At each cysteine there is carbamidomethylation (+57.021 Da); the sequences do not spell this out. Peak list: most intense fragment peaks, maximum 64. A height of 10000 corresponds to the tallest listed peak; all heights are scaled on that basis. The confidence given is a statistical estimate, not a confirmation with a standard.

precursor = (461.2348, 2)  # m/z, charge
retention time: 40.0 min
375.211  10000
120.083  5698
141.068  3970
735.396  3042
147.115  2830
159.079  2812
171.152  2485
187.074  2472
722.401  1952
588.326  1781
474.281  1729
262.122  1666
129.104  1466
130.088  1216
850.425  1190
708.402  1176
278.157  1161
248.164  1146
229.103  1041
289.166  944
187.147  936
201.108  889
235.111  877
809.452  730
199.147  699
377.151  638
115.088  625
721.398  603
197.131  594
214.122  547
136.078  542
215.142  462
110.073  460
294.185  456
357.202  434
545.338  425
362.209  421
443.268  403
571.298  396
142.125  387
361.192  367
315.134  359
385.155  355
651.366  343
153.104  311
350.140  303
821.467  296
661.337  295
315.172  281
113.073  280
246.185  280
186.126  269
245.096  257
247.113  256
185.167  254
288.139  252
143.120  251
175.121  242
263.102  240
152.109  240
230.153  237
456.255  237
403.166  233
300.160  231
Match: ADFNVPMK (confident)
PTMs: none | Elemental formula: C41H64N10O12S | Calculated monoisotopic mass: 920.4426 Da | Explained intensity: 62% | Backbone bonds with an ion: 7 of 7 | Precursor neutral mass: 920.455 Da
Marked peaks:
375.211  10000 = y3
120.083  5698 = immonium F
141.068  3970 = ?
735.396  3042 = y6
147.115  2830 = y1
159.079  2812 = a2
171.152  2485 = ?
187.074  2472 = b2
722.401  1952 = ?
588.326  1781 = y5
474.281  1729 = y4
262.122  1666 = int. FN
129.104  1466 = y1-H2O
130.088  1216 = y1-NH3
850.425  1190 = y7
708.402  1176 = ?
278.157  1161 = y2
248.164  1146 = ?
229.103  1041 = int. PM
289.166  944 = ?
187.147  936 = ?
201.108  889 = int. PM-CO
235.111  877 = ?
809.452  730 = ?
199.147  699 = ?
377.151  638 = int. DFN
115.088  625 = ?
721.398  603 = ?
197.131  594 = int. VP
214.122  547 = int. NV
136.078  542 = ?
215.142  462 = ?
110.073  460 = ?
294.185  456 = ?
357.202  434 = y3-H2O
545.338  425 = ?
362.209  421 = ?
443.268  403 = ?
571.298  396 = y5-NH3
142.125  387 = ?
361.192  367 = int. FNV
315.134  359 = ?
385.155  355 = ?
651.366  343 = ?
153.104  311 = ?
350.140  303 = ?
821.467  296 = ?
661.337  295 = ?
315.172  281 = ?
113.073  280 = ?
246.185  280 = ?
186.126  269 = int. NV-CO
245.096  257 = ?
247.113  256 = ?
185.167  254 = ?
288.139  252 = ?
143.120  251 = ?
175.121  242 = ?
263.102  240 = ?
152.109  240 = ?
230.153  237 = ?
456.255  237 = ?
403.166  233 = ?
300.160  231 = ?

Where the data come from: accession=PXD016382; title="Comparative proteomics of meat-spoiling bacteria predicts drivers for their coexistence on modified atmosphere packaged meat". Conditions of this sample: material: bacterial cells; medium: meat simulation medium; time: exponential growth phase. The enzyme used for digestion was trypsin. Mass spectrometer Q Exactive HF-X, fragmentation HCD.